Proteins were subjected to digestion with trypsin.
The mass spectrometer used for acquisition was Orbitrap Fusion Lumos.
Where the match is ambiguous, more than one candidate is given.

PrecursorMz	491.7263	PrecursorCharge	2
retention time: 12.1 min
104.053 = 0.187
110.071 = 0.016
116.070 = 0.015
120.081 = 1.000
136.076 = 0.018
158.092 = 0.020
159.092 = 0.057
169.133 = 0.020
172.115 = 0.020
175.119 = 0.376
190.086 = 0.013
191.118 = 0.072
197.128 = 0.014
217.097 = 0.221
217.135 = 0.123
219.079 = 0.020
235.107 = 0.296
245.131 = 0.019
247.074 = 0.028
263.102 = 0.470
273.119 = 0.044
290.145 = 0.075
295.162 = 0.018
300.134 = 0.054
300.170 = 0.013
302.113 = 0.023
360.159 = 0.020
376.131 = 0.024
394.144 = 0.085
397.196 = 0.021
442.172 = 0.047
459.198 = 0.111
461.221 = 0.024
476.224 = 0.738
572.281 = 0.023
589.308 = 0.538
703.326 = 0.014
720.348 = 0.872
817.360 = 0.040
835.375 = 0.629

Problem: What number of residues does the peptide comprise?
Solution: 7 residues.

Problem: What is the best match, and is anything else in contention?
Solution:
1. FDMIWDR (firm)

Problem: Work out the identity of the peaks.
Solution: {"y1": 175.119, "y2": 290.145, "y3": 476.224, "y4": 589.308, "y5": 720.348, "y6": 835.375, "b2": 263.102, "b3": 394.144, "y1-NH3": 158.092, "y2-NH3": 273.119, "y3-NH3": 459.198, "y4-NH3": 572.281, "y5-NH3": 703.326, "y6-H2O": 817.360, "b3-H2O": 376.131, "a2": 235.107, "internal MI-CO": 217.135, "internal DM-CO": 219.079, "internal MI": 245.131, "internal DM": 247.074, "internal IW": 300.170, "internal WD": 302.113, "internal DMI": 360.159, "imm. M": 104.053, "imm. F": 120.081, "imm. W": 159.092}

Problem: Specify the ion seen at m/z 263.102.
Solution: At m/z 263.102: b2, corresponding to the first 2 residues (FD), charge 1+.

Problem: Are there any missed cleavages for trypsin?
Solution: There are none.